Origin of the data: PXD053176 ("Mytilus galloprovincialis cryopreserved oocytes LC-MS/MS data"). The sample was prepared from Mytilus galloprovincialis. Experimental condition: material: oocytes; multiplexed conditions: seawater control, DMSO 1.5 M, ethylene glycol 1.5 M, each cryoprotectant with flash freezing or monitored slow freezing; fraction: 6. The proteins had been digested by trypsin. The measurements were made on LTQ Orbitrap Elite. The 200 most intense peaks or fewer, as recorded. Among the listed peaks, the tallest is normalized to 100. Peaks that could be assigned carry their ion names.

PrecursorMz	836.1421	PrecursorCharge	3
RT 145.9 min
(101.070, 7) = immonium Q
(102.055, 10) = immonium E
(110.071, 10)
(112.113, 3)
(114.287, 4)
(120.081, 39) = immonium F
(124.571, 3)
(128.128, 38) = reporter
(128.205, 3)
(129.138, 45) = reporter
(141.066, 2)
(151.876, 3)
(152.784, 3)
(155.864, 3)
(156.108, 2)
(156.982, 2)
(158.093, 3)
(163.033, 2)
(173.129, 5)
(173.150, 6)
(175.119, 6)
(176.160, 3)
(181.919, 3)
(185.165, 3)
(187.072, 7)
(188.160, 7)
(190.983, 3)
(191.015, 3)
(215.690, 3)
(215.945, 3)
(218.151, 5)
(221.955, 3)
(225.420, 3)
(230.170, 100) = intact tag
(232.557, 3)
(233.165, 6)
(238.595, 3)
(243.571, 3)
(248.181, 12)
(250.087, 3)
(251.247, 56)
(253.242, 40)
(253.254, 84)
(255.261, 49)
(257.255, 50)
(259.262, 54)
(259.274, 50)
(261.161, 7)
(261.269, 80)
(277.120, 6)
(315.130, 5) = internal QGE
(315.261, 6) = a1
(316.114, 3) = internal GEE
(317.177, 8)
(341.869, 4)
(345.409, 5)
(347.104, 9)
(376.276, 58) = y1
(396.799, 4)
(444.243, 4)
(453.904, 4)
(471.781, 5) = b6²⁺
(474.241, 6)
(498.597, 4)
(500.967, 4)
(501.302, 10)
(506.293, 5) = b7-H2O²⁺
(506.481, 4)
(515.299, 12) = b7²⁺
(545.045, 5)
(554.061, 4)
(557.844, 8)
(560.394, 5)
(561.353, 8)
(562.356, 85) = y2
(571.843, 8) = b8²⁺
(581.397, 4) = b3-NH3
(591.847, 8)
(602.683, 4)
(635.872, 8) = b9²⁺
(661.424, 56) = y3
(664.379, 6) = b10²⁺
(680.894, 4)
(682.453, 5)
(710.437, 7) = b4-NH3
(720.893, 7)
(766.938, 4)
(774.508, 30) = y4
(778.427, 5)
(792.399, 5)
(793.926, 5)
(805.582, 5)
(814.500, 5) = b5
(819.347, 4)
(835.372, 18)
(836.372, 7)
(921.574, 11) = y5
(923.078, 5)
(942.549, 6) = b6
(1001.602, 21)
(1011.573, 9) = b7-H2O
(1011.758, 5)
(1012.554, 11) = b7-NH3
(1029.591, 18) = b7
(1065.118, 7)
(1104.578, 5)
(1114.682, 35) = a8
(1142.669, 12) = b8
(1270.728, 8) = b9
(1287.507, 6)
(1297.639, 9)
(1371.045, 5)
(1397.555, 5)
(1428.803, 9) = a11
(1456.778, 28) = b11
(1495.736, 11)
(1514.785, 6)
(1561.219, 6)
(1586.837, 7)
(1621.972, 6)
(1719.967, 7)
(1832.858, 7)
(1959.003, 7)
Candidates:
1. [TMT6plex]-IRVESQSIQGEEFLVWK[TMT6plex] - almost certain, 99%
Modifications: a TMT 6/10/11-plex tag on the N-terminus and a TMT 6/10/11-plex tag on K17; Monoisotopic mass: 2505.3997 Da; Bond coverage: 12 of 16; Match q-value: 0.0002; Species: Mytilus galloprovincialis; Precursor neutral mass: 2505.404 Da; Residues whose order the peaks leave open: I1-S5